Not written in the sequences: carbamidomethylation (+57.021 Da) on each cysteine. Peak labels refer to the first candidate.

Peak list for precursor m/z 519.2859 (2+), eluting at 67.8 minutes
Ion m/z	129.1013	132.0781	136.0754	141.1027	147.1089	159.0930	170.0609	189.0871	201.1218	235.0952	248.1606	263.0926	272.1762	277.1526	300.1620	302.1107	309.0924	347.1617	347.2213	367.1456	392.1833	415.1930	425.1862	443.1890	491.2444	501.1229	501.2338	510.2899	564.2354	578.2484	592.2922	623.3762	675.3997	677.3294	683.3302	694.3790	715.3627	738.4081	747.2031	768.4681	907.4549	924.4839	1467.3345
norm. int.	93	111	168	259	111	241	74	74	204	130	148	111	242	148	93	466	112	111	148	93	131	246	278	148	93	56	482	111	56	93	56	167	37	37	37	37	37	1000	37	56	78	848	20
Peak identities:
* 248.16 = y2
* 510.29 = y4
* 623.38 = y5
* 738.41 = y6
* 924.48 = y7
* 415.19 = b3
* 129.10 = y1-H2O
* 907.45 = y7-NH3
* 272.18 = a2
* 201.12 = int VT
* 277.15 = int LY
* 392.18 = int DLY
* 136.08 = immonium Y
* 159.09 = immonium W
Leading candidate: IWDLYVTK, 99%
Modified residues: none
Calculated mass: 1036.5593 Da
Intensity explained: 53%
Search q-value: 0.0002
Observed mass: 1036.557 Da

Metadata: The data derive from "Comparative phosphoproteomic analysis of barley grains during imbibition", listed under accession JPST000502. Recorded for this sample: organism: Hordeum vulgare; strain: Golden Promise; material: embryo; extract: phosphopeptide enrichment (HAMMOC, titania). The peptides come from proteins digested with trypsin. The data come from TripleTOF 5600.